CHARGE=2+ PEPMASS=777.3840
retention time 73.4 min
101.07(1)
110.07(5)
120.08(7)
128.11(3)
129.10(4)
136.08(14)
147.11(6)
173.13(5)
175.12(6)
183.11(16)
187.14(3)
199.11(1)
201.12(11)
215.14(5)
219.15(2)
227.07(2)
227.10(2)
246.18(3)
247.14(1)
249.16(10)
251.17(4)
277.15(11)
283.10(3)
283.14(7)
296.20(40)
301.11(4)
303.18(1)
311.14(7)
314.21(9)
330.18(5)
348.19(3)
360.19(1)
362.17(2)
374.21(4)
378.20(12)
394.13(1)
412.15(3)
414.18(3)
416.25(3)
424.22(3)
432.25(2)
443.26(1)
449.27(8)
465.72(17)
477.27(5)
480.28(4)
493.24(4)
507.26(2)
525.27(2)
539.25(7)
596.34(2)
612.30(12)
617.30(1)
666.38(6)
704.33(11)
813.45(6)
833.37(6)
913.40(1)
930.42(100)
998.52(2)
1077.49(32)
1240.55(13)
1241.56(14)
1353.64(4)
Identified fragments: 175.12 = y1+, 303.18 = y2+, 374.21 = y3+, 617.30 = y5+, 704.33 = y6+, 833.37 = y7+, 930.42 = y8+, 465.72 = y8++, 1077.49 = y9+, 539.25 = y9++, 1240.55 = y10+, 1353.64 = y11+, 201.12 = b2+, 314.21 = b3+, 477.27 = b4+, 913.40 = y8-NH3+, 183.11 = b2-H2O+, 296.20 = b3-H2O+, 173.13 = a2+, 449.27 = a4+, 187.14 = internal TL-CO, 199.11 = internal PE-CO, 215.14 = internal TL, 227.10 = internal PE, 249.16 = internal LY-CO, 277.15 = internal LY, 283.14 = internal YF-CO, 311.14 = internal YF, 360.19 = internal TLY-H2O, 378.20 = internal TLY, 424.22 = internal LYF, 525.27 = internal TLYF, 101.07 = imm(Q), 120.08 = imm(F), 136.08 = imm(Y), 1241.56 = y10+ M+1
Proposed peptide: VTLYFPESNEAQR
Assignment confidence: 0.99
Molecular formula: C69H104N18O23; Theoretical neutral mass: 1552.7522 Da; Explained intensity: 81%; Cleavages seen: 10 of 12; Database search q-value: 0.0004; Precursor neutral mass: 1552.753 Da; Order not shown by the fragments: V1-T2, N9-E10

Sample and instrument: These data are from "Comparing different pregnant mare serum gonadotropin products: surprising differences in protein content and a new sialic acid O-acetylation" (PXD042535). The biological source of the sample is Equus caballus. Peptides were generated by digestion with trypsin. Acquisition was done on Q Exactive.